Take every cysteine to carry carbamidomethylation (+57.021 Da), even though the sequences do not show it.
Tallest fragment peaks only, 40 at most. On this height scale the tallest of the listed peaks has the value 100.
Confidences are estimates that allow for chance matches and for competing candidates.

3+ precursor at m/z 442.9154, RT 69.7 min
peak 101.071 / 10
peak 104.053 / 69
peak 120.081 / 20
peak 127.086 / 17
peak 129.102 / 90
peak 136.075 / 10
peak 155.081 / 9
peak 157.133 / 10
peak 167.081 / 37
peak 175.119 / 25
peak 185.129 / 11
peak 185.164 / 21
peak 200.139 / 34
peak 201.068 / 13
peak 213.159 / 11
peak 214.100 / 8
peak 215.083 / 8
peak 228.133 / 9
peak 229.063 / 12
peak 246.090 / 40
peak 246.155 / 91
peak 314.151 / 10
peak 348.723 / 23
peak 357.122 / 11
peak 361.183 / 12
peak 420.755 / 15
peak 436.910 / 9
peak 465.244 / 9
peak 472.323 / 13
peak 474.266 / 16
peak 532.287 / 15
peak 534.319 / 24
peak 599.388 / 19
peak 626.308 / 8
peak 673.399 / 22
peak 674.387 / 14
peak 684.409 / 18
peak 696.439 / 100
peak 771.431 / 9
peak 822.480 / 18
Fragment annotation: 101.071 a(1); 104.053 M immonium; 175.119 y(1); 246.155 y(2); 357.122 b(3)-NH3; 361.183 y(3); 420.755 y(7) 2+; 436.910 p-H2O 3+; 474.266 y(4); 532.287 b(9)-H2O 2+; 534.319 y(9) 2+; 626.308 b(5)-NH3; 684.409 y(6)
Best match: QMNIRPLLDAR (prob. 65%) or QMNLRPLLDAR (prob. 35%)
The I/L forms fit the peaks equally well.

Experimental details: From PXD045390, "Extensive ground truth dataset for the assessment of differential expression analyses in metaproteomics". The digestion used trypsin. The instrument was Orbitrap Exploris 480, and the fragmentation method was HCD.